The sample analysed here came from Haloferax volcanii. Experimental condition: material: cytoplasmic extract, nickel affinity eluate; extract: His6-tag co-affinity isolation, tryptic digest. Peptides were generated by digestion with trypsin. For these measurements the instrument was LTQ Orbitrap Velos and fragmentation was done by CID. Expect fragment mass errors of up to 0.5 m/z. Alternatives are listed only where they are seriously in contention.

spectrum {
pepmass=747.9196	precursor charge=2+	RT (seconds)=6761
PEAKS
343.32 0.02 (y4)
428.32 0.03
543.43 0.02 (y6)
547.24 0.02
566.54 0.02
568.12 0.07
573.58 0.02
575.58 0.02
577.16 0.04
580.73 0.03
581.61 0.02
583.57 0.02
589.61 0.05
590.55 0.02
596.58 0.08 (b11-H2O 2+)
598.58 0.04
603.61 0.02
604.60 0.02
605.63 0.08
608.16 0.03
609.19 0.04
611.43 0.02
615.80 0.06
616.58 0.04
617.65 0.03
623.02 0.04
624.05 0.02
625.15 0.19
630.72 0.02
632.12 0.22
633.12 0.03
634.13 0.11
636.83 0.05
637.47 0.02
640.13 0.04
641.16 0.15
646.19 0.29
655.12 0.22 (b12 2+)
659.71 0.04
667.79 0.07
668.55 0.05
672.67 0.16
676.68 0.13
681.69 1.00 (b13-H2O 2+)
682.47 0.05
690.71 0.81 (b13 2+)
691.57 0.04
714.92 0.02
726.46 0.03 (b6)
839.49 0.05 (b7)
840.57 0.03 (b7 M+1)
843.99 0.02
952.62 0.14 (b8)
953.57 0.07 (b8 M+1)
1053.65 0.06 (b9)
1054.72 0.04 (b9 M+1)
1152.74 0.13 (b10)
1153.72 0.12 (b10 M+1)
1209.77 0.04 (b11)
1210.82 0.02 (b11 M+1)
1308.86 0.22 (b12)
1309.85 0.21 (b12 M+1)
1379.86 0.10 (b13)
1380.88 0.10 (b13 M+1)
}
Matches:
1. YRTFGTLLTVGVAP (0.99)
Formula: C70H111N17O19; Monoisotopic mass: 1493.8242 Da; Intensity explained: 58%; Observed mass: 1493.825 Da; Residues whose order the peaks leave open: Y1-T6